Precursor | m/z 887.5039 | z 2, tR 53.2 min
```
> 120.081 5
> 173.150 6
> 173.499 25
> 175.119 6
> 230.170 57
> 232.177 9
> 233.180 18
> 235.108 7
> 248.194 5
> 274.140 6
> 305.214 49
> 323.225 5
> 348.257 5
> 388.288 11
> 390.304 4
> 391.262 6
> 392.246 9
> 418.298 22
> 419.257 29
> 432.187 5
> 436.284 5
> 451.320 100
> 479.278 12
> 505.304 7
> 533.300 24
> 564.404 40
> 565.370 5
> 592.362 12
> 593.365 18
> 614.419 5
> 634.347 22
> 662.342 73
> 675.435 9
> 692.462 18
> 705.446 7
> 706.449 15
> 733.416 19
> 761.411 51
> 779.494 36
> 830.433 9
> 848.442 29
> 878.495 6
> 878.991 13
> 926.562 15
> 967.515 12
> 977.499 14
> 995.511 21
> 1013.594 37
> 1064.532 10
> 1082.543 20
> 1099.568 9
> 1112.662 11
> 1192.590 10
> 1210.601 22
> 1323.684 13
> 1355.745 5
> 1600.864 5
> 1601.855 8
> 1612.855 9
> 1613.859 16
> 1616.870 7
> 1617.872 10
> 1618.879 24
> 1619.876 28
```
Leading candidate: [TMTpro]-NNEVSFSQIK[TMTpro]
Estimated confidence: 0.99
Competing matches: none
Molecular formula: C66[13C]14H130N16[15N]4O24 | Monoisotopic mass: 1772.9918 Da | Mass error: +0.8 ppm | Explained intensity: 66% | Backbone bonds with an ion: 9 of 9 | Precursor neutral mass: 1772.993 Da | Order not fixed by the main ion series: none
Fragment matches:
* 451.320 = y1
* 564.404 = y2
* 692.462 = y3
* 779.494 = y4
* 926.562 = y5
* 1013.594 = y6
* 1112.662 = y7
* 1355.745 = y9
* 419.257 = b1
* 533.300 = b2
* 662.342 = b3
* 761.411 = b4
* 848.442 = b5
* 995.511 = b6
* 1082.543 = b7
* 1210.601 = b8
* 1323.684 = b9
* 675.435 = y3-NH3
* 830.433 = b5-H2O
* 977.499 = b6-H2O
* 1064.532 = b7-H2O
* 1192.590 = b8-H2O
* 391.262 = a1
* 505.304 = a2
* 634.347 = a3
* 733.416 = a4
* 967.515 = a6
* 878.495 = p-H2O^2
* 878.991 = p-NH3^2
* 235.108 = internal SF
* 120.081 = imm F
* 305.214 = whole tag

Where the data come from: Organism of origin: Rattus norvegicus. Sample conditions: material: whole brain. The proteins underwent trypsin digestion. Spectra from Orbitrap Fusion, fragmentation method HCD.